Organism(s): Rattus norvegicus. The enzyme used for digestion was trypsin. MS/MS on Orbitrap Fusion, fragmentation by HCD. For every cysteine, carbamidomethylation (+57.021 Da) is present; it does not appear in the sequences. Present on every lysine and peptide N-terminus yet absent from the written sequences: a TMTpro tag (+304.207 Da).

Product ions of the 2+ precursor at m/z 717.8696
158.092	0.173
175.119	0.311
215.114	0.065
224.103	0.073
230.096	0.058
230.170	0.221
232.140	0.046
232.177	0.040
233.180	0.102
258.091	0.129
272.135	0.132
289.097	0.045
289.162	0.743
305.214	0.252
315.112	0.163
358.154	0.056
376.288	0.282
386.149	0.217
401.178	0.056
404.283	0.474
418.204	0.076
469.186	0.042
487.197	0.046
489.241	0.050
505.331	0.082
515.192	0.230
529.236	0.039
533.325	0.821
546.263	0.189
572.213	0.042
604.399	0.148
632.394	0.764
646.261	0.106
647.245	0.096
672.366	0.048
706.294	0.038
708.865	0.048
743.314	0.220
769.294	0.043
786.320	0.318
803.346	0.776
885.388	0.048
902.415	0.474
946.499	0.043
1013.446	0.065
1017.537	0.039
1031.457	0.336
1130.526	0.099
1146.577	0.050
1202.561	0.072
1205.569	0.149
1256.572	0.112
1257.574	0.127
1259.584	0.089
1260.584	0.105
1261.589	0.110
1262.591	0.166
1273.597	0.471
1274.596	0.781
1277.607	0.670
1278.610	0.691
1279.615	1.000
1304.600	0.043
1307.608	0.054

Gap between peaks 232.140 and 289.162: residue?
Here the gap is 57.022, a match for glycine (G) with its residue mass of 57.021.

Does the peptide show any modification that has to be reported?
No modifications to list.

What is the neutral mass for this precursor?
Applying (m/z − 1.00728) × 2 yields 1433.725 Da.

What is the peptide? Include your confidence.
VEVPCGAEGGR [high, 99%]

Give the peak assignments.
533.325 b2 | 803.346 y8 | 632.394 b3 | 289.162 y3 | 404.283 b1 | 902.415 y9 | 1031.457 y10 | 786.320 y8-17 | 175.119 y1 | 376.288 a1 | 305.214 cleaved tag | 515.192 int(PCGAE) | 386.149 int(PCGA) | 546.263 y6 | 158.092 y1-17 | 315.112 int(PCG) | 604.399 a3 | 272.135 y3-17 | 258.091 int(PC) | 505.331 a2 | 418.204 y4 | 215.114 y2-17 | 1013.446 y10-18 | 230.096 int(PC-28) | 401.178 y4-17 | 1146.577 b8 | 489.241 y5 | 885.388 y9-17 | 708.865 p-18^2+ | 232.140 y2 | 289.097 int(CGA) | 946.499 b6 | 572.213 int(PCGAEG) | 529.236 y6-17 | 1017.537 b7 | 706.294 y7